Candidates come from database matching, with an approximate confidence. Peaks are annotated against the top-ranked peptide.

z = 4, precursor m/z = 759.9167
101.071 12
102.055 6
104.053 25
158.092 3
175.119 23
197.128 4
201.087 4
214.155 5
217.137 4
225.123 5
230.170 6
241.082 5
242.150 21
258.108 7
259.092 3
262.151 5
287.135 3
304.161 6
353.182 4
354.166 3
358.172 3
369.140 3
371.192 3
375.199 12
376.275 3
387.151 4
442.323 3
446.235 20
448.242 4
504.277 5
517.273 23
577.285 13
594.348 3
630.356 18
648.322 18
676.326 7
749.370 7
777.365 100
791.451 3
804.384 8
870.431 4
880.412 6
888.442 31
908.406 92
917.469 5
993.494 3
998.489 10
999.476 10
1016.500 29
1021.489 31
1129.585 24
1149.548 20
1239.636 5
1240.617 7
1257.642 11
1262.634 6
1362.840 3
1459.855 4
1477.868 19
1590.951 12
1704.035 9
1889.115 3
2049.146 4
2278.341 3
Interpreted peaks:
175.12	y1 +R
262.15	y2 +S
504.28	y4 +LE
676.33	y6 +GD
804.38	y7 +Q
917.47	y8 +I
442.32	b2 +(tmt)-LV
791.45	b5 +YAD
1362.84	b8 +TIK(tmt)
1477.87	b9 +D
1590.95	b10 +L
1704.04	b11 +L
1889.12	b13 +AN
2049.15	b14 +C(cam)
158.09	y1-NH3
1459.86	b9-H2O
101.07	Q immonium
102.06	E immonium
230.17	whole tag
Call: (tmt)-LVYADTIK(tmt)DLLANC(cam)AIQGDLESR
Confidence: 99%
Molecular formula: C127[13C]8H224N32[15N]2O42S; Theoretical neutral mass: 3035.6367 Da; Precursor mass error: +0.3 ppm; Share of listed intensity explained: 18%; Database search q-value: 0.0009; Order not fixed by the main ion series: L1-V2, Y3-D5, T6-K8, A12-N13, G18-D19, L20-E21

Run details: Taxonomy: Homo sapiens. Conditions of this sample: material: esophageal biopsy; multiplexed: Barrett's esophagus, paired adjacent normal and non-Barrett's control biopsies. Proteolysis was carried out with trypsin. Recorded on Q Exactive HF-X. Fragment m/z values are singly charged equivalents where a charge could be assigned, and as recorded otherwise.